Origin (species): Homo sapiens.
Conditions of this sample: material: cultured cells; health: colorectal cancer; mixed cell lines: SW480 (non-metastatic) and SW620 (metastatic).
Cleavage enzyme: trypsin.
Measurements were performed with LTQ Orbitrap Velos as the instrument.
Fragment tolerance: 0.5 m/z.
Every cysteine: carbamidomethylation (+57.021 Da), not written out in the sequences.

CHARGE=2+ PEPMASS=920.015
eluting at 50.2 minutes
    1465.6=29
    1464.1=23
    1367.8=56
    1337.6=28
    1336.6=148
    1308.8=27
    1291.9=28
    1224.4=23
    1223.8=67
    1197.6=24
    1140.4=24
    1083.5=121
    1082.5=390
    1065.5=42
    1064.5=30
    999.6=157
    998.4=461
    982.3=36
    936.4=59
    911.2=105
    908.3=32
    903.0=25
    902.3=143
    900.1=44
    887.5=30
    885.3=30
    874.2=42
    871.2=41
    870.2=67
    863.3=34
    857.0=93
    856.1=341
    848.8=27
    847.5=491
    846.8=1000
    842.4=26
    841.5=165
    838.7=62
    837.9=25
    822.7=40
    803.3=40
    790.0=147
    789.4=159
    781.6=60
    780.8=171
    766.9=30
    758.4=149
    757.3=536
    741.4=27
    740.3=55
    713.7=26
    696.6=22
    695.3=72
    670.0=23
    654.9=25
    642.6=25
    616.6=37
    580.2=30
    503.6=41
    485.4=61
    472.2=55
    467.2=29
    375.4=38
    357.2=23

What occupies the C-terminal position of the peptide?
The residue is lysine (K).

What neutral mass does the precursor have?
Evaluating 2 × (m/z − 1.00728) gives 1838.015 Da.

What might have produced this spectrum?
- RWEVADLQPQLKIDK (99%)

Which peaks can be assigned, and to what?
  357.2 y3-H2O
  375.4 y3
  472.2 b3
  740.3 b6-NH3
  741.4 b6-NH3 isotope
  757.3 b6
  758.4 b6 isotope
  789.4 b13 2+
  841.5 y7
  846.8 b14 2+
  911.2 precursor-H2O 2+
  998.4 b8
  999.6 b8 isotope
  1064.5 y9-H2O
  1065.5 y9-NH3
  1082.5 y9
  1083.5 y9 isotope
  1197.6 y10
  1223.8 b10
  1336.6 b11
  1337.6 b11 isotope
  1367.8 y12